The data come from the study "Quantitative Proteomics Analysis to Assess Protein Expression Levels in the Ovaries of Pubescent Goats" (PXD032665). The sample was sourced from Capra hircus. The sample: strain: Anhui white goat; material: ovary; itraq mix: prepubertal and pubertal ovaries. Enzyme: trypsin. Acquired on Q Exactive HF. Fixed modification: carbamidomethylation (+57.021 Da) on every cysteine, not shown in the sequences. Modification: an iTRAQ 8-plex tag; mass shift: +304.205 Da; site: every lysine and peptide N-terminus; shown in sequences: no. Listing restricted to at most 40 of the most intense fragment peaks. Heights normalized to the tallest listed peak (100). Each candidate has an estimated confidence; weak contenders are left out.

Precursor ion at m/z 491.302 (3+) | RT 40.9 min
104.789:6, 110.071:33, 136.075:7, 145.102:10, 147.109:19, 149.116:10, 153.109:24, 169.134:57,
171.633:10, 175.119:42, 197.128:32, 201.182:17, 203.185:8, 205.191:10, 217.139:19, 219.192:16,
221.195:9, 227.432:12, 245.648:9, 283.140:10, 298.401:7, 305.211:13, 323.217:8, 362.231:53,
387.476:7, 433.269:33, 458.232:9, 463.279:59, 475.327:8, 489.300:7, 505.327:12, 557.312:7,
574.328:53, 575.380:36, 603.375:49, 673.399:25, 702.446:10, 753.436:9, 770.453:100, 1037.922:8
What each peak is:
* 169.134 = internal-VP-CO
* 175.119 = y1
* 197.128 = internal-VP
* 305.211 = intact tag
* 433.269 = b1
* 458.232 = y4-NH3
* 557.312 = y5-NH3
* 574.328 = y5
* 575.380 = a3
* 603.375 = b3
* 673.399 = y6
* 702.446 = b4
* 753.436 = y7-NH3
* 770.453 = y7
Peptide: QGLVPVVNSVR [near certain, 99%]
Modified residues: only the fixed ones | Formula: C58[13C]7H114N19[15N]O18 | Calculated mass: 1470.8825 Da | Bonds covered: 6 of 10 | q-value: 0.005 | Observed mass: 1470.884 Da | Order not fixed by the main ion series: G2-L3, V7-V10